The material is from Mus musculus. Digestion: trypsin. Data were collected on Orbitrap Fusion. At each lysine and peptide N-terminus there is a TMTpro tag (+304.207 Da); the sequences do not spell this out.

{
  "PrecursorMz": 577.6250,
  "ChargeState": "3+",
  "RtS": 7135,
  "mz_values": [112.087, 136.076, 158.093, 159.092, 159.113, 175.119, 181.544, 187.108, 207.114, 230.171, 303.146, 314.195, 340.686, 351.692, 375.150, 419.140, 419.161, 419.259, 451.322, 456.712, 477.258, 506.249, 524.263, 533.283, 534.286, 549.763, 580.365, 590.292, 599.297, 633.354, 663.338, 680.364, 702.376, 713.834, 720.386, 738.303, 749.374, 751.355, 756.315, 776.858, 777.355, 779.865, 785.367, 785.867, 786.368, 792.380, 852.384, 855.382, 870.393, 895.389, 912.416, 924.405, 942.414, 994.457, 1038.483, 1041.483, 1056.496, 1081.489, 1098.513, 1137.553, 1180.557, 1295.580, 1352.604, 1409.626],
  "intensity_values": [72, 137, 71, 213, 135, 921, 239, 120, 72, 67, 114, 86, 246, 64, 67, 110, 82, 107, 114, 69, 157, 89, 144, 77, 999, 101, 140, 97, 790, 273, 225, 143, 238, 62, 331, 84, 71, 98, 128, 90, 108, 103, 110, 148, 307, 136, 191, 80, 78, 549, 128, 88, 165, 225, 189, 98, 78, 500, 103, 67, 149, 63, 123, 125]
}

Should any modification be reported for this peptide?
No, none to report.

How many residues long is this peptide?
Its length is 12 residues.

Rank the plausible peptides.
GGDVSVCEWYRR
ID confidence: very strong
Other contenders: none in contention

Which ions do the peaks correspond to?
175.119 y1; 680.364 y4; 340.686 y4^2; 912.416 y6; 456.712 y6^2; 506.249 y7^2; 1098.513 y8; 549.763 y8^2; 599.297 y9^2; 419.259 b2; 534.286 b3; 633.354 b4; 720.386 b5; 158.093 y1-NH3; 314.195 y2-NH3; 477.258 y3-NH3; 663.338 y4-NH3; 792.380 y5-NH3; 895.389 y6-NH3; 994.457 y7-NH3; 1081.489 y8-NH3; 1180.557 y9-NH3; 590.292 y9-H2O^2; 1295.580 y10-NH3; 1352.604 y11-NH3; 702.376 b5-H2O; 159.113 int. VS-CO; 187.108 int. VS; 419.140 int. CEW; 419.161 int. SVCE; 112.087 immonium R-NH3; 136.076 immonium Y; 159.092 immonium W

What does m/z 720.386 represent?
m/z 720.386, ion b5, the first 5 residues (GGDVS), charge 1+.